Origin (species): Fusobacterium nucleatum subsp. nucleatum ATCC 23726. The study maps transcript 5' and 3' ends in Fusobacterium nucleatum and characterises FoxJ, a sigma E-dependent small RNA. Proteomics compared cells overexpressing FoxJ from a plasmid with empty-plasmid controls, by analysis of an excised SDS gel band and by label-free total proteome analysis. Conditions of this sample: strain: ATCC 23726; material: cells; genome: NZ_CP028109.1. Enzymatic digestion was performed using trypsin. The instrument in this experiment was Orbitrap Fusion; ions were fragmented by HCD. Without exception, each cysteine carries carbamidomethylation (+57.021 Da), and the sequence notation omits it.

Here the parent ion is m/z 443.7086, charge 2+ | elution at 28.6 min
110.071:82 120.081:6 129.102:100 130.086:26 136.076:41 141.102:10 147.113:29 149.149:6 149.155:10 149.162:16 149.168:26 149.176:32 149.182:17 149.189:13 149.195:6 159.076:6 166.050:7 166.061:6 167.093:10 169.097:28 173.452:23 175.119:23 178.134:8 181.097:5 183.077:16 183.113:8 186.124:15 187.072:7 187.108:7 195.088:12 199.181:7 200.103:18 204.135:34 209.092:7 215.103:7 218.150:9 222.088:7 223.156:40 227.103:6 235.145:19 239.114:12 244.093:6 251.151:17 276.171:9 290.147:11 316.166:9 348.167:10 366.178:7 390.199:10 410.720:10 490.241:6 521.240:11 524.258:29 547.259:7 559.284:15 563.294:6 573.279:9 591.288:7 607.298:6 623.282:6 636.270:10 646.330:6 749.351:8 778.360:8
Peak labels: 110.071 immonium H, 129.102 y1-H2O, 130.086 y1-NH3, 147.113 y1, 186.124 y2-H2O, 187.108 y2-NH3, 204.135 y2, 223.156 a2, 244.093 GEG internal, 251.151 b2, 348.167 b3-H2O, 366.178 b3, 390.199 y4, 521.240 y5, 636.270 y6, 749.351 y7
Match: HIDMGEGK
ID confidence: almost certain, 99%
Elemental formula: C36H59N11O13S
Calculated monoisotopic mass: 885.4015 Da
Matched intensity: 42%
Backbone bonds with an ion: 6 of 7
Protein's organism: Fusobacterium nucleatum
Precursor neutral mass: 885.403 Da
Specificity: one end was not made by the enzyme
Order not shown by the fragments: G5-E6